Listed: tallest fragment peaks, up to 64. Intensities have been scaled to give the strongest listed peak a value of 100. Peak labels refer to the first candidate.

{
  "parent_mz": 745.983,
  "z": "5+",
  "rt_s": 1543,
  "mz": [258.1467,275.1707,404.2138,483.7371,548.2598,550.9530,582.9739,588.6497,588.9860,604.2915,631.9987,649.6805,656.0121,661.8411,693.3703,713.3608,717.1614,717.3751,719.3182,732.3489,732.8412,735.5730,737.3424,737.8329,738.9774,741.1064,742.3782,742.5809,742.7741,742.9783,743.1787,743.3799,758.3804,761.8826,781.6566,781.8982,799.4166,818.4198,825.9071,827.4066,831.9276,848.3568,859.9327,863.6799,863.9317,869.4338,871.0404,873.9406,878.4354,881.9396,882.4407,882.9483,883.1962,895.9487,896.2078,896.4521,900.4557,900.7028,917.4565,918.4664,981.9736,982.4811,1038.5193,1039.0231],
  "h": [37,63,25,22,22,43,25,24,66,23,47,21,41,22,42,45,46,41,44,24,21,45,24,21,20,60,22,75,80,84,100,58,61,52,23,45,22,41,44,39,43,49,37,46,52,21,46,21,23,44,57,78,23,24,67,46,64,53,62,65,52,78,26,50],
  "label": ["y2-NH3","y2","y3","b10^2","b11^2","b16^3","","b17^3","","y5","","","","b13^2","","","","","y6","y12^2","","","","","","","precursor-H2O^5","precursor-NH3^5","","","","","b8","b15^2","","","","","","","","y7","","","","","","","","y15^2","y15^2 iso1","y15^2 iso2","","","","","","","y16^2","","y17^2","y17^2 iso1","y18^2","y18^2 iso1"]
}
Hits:
  KAGSGKNDHAEKVAEKLEALSVKEETKEDAEEKQ, 0.90
Mods: none; From protein: Ran-specific GTPase-activating protein (RANBP1, P43487); Precursor neutral mass: 3724.879 Da; Residues the ladder does not order: K1-D8, H9-A10, K12-V13, A14-E15, L20-V22, K23-K27, A30-E31, K33-Q34

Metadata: The material is from Homo sapiens. Sample conditions: clinical group: rheumatoid arthritis; material: CD14+ monocytes; method: LC-MS/MS Q Exactive. Fragmentation technique: HCD.